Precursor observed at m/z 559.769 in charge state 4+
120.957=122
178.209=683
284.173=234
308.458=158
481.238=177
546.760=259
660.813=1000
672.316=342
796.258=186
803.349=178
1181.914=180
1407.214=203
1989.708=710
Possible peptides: {"SPDKPADLHMVEIMEMQHK": "very likely, 90%"}
Modified residues: none | Molecular formula: C95H154N26O30S3 | Theoretical neutral mass: 2235.0486 Da | Share of listed intensity explained: 49% | Cleavages seen: 6 of 18 | From protein: T-complex protein 1 subunit zeta (LOC113496326, A0A7E5VT10) | Location: 181-199 | Taxon: Trichoplusia ni | Measured neutral mass: 2235.047 Da | Residues the ladder does not order: S1-H9, V11-E12, E15-Q17, H18-K19
Assignments:
- y2, 284.173
- b9^2, 481.238
- b10^2, 546.760
- b12^2, 660.813
- y5, 672.316
- y6, 803.349

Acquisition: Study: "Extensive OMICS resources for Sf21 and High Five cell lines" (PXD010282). Organisms in this study: Spodoptera frugiperda and Trichoplusia ni. Proteins were digested with trypsin. Note that fragments of known charge are reported as if singly charged.